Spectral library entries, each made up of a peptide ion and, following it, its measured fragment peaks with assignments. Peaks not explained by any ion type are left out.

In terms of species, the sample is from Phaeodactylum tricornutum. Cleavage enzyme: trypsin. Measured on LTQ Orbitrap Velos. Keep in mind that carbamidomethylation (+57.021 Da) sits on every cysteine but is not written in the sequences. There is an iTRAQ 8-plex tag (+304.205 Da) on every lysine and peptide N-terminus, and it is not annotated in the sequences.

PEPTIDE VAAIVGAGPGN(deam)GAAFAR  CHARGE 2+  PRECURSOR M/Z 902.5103
112.087|134 immonium R-17
158.091|105 y1-17
175.119|1000 y1
305.209|375 whole tag
376.285|182 a1
404.278|729 b1
475.316|358 b2
518.359|104 a3
546.352|527 b3
592.320|998 y6
659.440|156 b4
861.426|89 y9
918.433|158 y10
1046.497|270 y12
1145.569|318 y13
1258.655|151 y14
1329.687|195 y15
1400.724|376 y16
Reliability: firm, 98%

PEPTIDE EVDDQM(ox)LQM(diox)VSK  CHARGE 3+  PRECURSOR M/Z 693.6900
305.209|1000 whole tag
400.729|84 y4^2
434.254|122 b1
451.316|162 y1
464.758|131 y5^2
521.300|84 y6^2
538.346|572 y2
637.417|252 y3
672.355|735 precursor-64^3
687.682|221 precursor-18^3
763.369|124 b4
800.446|407 y4
891.432|231 b5
928.504|144 y5
1038.470|335 b6
1151.553|213 b7
1279.609|117 b8
Reliability: good, 90%